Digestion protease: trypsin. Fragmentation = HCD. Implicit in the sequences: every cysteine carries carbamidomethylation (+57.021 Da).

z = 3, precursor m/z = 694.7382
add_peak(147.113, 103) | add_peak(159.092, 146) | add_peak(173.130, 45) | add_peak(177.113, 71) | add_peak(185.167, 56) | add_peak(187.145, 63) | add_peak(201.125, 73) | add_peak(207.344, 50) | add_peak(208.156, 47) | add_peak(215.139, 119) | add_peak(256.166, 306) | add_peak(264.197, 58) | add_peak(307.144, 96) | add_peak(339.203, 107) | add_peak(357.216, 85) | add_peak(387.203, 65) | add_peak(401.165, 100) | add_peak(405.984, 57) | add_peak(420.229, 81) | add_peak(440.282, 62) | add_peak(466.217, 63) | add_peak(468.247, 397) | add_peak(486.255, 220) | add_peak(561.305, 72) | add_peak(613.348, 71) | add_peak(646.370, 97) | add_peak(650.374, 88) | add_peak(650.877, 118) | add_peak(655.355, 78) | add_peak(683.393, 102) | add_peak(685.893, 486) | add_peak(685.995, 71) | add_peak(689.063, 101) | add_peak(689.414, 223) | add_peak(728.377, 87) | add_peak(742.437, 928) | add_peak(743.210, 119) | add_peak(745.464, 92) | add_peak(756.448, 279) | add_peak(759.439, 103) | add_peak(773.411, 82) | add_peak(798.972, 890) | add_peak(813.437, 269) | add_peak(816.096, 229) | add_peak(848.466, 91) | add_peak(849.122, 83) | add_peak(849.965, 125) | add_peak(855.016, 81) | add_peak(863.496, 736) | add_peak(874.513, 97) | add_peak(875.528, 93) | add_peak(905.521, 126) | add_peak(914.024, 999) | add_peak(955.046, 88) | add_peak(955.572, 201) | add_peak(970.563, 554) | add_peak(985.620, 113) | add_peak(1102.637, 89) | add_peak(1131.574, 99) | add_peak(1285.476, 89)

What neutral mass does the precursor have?
Using (m/z − 1.00728) × 3, the mass is 2081.193 Da.

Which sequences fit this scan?
1. [+43.0058]-VLTEIIASRTPEELRAIK	0.99

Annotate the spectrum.
y16 2+ = 914.024; y13 2+ = 742.437; y14 2+ = 798.972; y15 2+ = 863.496; y17 2+ = 970.563; y12 2+ = 685.893; b4-H2O = 468.247; b2 = 256.166; b4 = 486.255; y8 = 955.572; y16-NH3 2+ = 905.521; internal LT = 215.139; y11 2+ isotope = 650.877; b3-H2O = 339.203; y1 = 147.113; precursor-NH3 3+ = 689.063; y11 2+ = 650.374; b3 = 357.216; internal LT-CO = 187.145

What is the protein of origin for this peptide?
Annexin A5 (ANXA5, P08758), residues 109 to 126.